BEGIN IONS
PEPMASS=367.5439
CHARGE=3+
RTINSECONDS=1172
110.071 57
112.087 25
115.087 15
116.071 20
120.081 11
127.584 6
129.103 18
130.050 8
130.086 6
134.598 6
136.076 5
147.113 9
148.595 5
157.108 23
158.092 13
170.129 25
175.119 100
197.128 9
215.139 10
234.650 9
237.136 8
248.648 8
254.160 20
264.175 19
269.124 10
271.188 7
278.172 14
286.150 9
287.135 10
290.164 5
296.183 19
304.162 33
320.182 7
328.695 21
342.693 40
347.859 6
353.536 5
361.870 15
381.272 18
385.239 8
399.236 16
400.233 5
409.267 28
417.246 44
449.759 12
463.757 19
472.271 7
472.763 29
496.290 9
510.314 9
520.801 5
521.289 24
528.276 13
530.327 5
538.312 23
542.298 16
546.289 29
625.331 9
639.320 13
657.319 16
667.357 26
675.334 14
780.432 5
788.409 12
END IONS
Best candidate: RRLEELER 99%
Error: +0.1 ppm
Bond coverage: 7 of 7
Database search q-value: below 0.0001
Taxon: Homo sapiens
Observed mass: 1099.610 Da
What each peak is: {"175.119": "y1", "304.162": "y2", "417.246": "y3", "546.289": "y4", "675.334": "y5", "788.409": "y6", "472.763": "y7++", "157.108": "b2++", "278.172": "b4++", "342.693": "b5++", "399.236": "b6++", "463.757": "b7++", "158.092": "y1-NH3", "286.150": "y2-H2O", "287.135": "y2-NH3", "528.276": "y4-H2O", "657.319": "y5-H2O", "296.183": "b2-NH3", "148.595": "b2-NH3++", "409.267": "b3-NH3", "538.312": "b4-NH3", "667.357": "b5-NH3", "780.432": "b6-NH3", "361.870": "prec-NH3+++", "112.087": "immonium R-NH3"}

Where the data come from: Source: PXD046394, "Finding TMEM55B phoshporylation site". The sample was taken from Homo sapiens. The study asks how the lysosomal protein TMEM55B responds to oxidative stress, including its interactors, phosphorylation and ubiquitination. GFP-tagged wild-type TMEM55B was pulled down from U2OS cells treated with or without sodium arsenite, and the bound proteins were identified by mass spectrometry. Sample details: strain: U2OS; material: cells; genotype: TMEM55B wild type-GFP expression (adenovirus); treatment: sodium arsenite; dose: 300 µM; time: 2 h; extract: GFP pull-down, gel band, chymotrypsin digest. Which instrument and fragmentation? Orbitrap Fusion Lumos and HCD.